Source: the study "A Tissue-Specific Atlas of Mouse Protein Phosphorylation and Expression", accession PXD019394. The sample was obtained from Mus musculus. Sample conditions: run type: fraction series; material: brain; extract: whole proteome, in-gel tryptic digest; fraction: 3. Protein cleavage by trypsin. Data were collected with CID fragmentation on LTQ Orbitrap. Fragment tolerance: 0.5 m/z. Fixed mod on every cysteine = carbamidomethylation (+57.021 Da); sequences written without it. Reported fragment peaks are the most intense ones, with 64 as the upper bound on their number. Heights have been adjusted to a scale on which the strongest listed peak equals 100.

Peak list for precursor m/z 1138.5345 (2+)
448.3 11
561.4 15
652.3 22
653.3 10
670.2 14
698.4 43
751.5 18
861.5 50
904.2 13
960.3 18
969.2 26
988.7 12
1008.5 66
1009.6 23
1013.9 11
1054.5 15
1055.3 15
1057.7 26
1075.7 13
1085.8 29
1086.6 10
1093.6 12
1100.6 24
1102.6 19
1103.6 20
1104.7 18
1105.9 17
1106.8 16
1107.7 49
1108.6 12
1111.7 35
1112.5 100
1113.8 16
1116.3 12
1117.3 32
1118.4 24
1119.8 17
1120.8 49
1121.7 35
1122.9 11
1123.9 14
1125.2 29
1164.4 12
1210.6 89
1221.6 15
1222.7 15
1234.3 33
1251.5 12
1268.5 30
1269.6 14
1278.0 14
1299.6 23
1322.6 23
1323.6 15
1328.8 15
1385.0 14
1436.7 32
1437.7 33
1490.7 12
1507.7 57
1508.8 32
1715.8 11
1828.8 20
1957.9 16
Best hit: (pyro)-QLDENSVANTNVFYHIEGSR, 99%
Elemental formula: C98H146N28O35
Precursor mass error: +1.7 ppm
Explained intensity: 44%
Bond coverage: 13 of 19
Protein's organism: Mus musculus
Order not fixed by the main ion series: Q1-D3, E4-S6, G18-R20
Fragment assignments:
1008.5  y8
1507.7  y13
861.5  y7
1107.7  y9
698.4  y6
1437.7  y12 M+1
1508.8  y13 M+1
1436.7  y12
1268.5  b12
969.2  y17(2+)
1322.6  y11
1009.6  y8 M+1
652.3  b6-H2O
1828.8  b16
751.5  b7-H2O
1957.9  b17
1055.3  b10
561.4  y5
1221.6  y10
1323.6  y11 M+1
670.2  b6
1269.6  b12 M+1
1108.6  y9 M+1
1251.5  b12-NH3
1490.7  y13-NH3
1715.8  b15
448.3  y4